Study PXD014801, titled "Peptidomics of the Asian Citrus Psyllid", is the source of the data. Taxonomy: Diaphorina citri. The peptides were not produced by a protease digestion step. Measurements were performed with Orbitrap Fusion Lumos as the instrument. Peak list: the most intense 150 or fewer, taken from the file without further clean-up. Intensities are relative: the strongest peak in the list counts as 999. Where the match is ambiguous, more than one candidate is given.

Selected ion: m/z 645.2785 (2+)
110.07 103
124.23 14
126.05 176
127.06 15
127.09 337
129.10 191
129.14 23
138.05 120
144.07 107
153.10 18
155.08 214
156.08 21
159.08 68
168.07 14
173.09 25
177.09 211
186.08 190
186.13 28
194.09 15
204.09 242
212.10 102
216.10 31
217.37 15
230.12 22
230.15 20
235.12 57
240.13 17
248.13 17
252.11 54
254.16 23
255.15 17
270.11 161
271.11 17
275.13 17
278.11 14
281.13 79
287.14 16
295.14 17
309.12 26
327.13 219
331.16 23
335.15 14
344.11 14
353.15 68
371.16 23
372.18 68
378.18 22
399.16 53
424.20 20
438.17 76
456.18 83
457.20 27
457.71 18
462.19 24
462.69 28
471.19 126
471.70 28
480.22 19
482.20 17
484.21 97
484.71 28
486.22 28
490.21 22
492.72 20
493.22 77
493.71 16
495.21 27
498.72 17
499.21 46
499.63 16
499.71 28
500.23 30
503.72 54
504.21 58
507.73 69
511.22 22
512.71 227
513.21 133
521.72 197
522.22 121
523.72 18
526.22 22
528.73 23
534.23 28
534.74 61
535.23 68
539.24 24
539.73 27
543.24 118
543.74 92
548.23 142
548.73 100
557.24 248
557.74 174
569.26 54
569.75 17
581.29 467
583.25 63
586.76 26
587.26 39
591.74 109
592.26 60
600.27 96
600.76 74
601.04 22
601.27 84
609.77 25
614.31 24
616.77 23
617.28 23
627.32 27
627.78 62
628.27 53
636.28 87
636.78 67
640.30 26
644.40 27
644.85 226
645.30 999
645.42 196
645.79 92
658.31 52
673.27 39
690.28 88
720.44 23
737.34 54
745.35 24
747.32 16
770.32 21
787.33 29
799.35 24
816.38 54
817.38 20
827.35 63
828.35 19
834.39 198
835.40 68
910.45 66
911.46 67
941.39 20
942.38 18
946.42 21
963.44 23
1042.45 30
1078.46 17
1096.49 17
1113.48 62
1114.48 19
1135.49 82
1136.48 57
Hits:
#1 GPGDEPHHNTASA	0.99
PTMs: none; Elemental formula: C52H76N18O21; Mass error: -0.6 ppm; Cleavages seen: 11 of 12; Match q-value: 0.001; Precursor neutral mass: 1288.542 Da
Peak assignments:
177.09,y2
248.13,y3
600.27,y6
737.34,y7
834.39,y8
963.44,y9
1078.46,y10
539.73,y10²⁺
1135.49,y11
616.77,y12²⁺
155.08,b2
212.10,b3
327.13,b4
456.18,b5
690.28,b7
827.35,b8
941.39,b9
471.19,b9²⁺
1042.45,b10
521.72,b10²⁺
1113.48,b11
557.24,b11²⁺
159.08,y2-H2O
230.12,y3-H2O
331.16,y4-H2O
583.25,y6-NH3
816.38,y8-H2O
946.42,y9-NH3
194.09,b3-H2O
309.12,b4-H2O
438.17,b5-H2O
462.19,b9-H2O²⁺
462.69,b9-NH3²⁺
512.71,b10-H2O²⁺
548.23,b11-H2O²⁺
548.73,b11-NH3²⁺
591.74,b12-H2O²⁺
127.09,a2
799.35,a8
636.28,precursor-H2O²⁺
173.09,int TA
216.10,int NT
270.11,int PGD
275.13,int HH
372.18,int PHH
424.20,int HNTA
486.22,int PHHN
110.07,H immonium
271.11,int PGD+i
513.21,b10-H2O²⁺+i
522.22,b10²⁺+i
557.74,b11²⁺+i
617.28,y12²⁺+i
636.78,precursor-H2O²⁺+i
828.35,b8+i
835.40,y8+i
1114.48,b11+i
1136.48,y11+i